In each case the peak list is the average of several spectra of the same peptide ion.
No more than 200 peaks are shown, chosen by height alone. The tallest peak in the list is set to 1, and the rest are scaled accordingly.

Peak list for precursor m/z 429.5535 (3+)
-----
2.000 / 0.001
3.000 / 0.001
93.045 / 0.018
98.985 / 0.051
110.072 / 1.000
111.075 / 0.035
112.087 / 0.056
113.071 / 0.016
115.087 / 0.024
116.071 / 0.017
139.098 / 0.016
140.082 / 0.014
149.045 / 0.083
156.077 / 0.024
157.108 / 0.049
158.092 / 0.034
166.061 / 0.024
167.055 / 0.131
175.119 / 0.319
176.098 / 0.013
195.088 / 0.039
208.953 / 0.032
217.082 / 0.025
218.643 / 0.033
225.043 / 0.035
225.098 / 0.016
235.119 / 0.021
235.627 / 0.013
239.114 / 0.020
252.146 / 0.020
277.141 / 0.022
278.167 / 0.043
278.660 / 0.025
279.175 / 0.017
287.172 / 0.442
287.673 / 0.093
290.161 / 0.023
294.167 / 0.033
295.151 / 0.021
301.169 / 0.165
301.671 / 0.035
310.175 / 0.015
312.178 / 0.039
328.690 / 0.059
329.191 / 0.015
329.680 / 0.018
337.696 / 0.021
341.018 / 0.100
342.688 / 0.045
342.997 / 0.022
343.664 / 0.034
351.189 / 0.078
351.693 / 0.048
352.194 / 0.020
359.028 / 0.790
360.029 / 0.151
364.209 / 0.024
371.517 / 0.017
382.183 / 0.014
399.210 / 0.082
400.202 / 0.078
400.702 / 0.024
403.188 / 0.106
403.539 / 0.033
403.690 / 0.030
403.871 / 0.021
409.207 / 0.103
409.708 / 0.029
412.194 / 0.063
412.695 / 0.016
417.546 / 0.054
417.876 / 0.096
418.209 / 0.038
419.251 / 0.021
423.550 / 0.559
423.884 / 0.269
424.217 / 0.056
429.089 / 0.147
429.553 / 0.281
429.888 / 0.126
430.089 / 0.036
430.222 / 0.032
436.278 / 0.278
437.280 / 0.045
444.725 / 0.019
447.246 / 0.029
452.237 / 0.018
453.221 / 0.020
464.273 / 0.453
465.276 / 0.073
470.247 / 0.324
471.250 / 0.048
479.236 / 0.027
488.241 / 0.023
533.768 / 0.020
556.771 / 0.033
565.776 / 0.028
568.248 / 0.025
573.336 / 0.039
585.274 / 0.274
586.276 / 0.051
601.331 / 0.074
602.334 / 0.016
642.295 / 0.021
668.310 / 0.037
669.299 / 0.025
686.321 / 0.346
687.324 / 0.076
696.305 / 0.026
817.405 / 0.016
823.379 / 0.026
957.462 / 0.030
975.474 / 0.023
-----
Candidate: RHGLHTDASHR, firm
Modified residues: none
Formula: C52H83N23O16
Intensity explained: 68%
Bonds covered: 10 of 10
Ions assigned: 110.072 immonium H; 111.075 immonium H M+1; 112.087 immonium R-NH3; 157.108 y1-H2O; 158.092 y1-NH3; 175.119 y1; 176.098 b3++; 195.088 internal HG; 217.082 internal TD; 225.098 internal SH; 235.627 y4++; 239.114 internal HT; 277.141 b2-NH3; 294.167 b2; 295.151 y2-NH3; 301.169 b5++; 301.671 b5++ M+1; 312.178 y2; 342.688 b6-H2O++; 343.664 y6++; 351.189 b3; 352.194 internal LHT; 382.183 y3-NH3; 399.210 y3; 400.202 b7-H2O++; 400.702 b7-H2O++ M+1; 403.188 y7-H2O++; 403.690 y7-H2O++ M+1; 409.207 b7++; 409.708 b7++ M+1; 412.194 y7++; 412.695 y7++ M+1; 423.550 precursor-H2O+++; 423.884 precursor-H2O+++ M+1; 424.217 precursor-H2O+++ M+2; 429.553 precursor+++; 429.888 precursor+++ M+1; 430.222 precursor+++ M+2; 436.278 a4; 437.280 a4 M+1; 444.725 b8++; 447.246 b4-NH3; 452.237 y4-H2O; 453.221 y4-NH3; 464.273 b4; 465.276 b4 M+1; 470.247 y4; 471.250 y4 M+1; 479.236 b9-H2O++; 488.241 b9++; 556.771 b10++; 565.776 y10++; 568.248 y5-NH3; 573.336 a5; 585.274 y5; 586.276 y5 M+1; 601.331 b5; 602.334 b5 M+1; 668.310 y6-H2O; 669.299 y6-NH3; 686.321 y6; 687.324 y6 M+1; 817.405 b7; 823.379 y7; 957.462 b9-H2O; 975.474 b9

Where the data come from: Sample organism: Escherichia coli. Which fragmentation method? HCD.